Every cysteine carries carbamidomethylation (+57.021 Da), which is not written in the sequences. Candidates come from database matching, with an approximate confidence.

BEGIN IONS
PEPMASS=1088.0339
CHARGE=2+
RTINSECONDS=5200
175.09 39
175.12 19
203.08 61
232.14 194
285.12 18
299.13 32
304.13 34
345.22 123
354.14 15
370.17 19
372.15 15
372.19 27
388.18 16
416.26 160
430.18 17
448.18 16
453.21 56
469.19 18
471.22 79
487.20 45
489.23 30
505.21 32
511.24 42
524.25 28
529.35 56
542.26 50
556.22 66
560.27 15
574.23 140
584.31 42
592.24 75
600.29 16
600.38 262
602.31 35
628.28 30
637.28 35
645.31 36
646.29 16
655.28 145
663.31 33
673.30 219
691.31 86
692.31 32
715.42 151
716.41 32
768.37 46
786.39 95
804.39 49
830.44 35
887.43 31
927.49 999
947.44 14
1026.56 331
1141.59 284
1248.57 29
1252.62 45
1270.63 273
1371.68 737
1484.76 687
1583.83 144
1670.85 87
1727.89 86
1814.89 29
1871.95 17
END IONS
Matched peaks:
ion	m/z
y1 +R	175.12
y2 +G	232.14
y3 +L	345.22
y4 +A	416.26
y5 +L	529.35
y6 +A	600.38
y7 +D	715.42
y8 +D	830.44
y9 +P	927.49
y10 +V	1026.56
y11 +D	1141.59
y12 +E	1270.63
y13 +T	1371.68
y14 +I	1484.76
y15 +V	1583.83
y16 +S	1670.85
y17 +G	1727.89
y19 +GS	1871.95
b2 +AM	203.08
b3 +T	304.13
b5 +GS	448.18
b6 +G	505.21
b7 +S	592.24
b8 +V	691.31
b9 +I	804.39
b13	1248.57
y12-H2O	1252.62
b5-H2O	430.18
b6-H2O	487.20
b7-H2O	574.23
b8-H2O	673.30
b9-H2O	786.39
b10-H2O	887.43
a2	175.09
a8	663.31
Leading candidate: AMTGSGSVITEDVPDDALALGR, probability 99%
Monoisotopic mass: 2174.0525 Da | Mass error: +0.3 ppm | Matched intensity: 85% | Bond coverage: 19 of 21 | From protein: Bifunctional protein GlmU (glmU, A1AZN6) | Species: Paracoccus denitrificans | Neutral mass: 2174.053 Da | Residues the ladder does not order: A1-M2, G4-S5

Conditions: The biological material was derived from Paracoccus denitrificans PD1222. Proteins were subjected to digestion with trypsin. The data come from Q Exactive.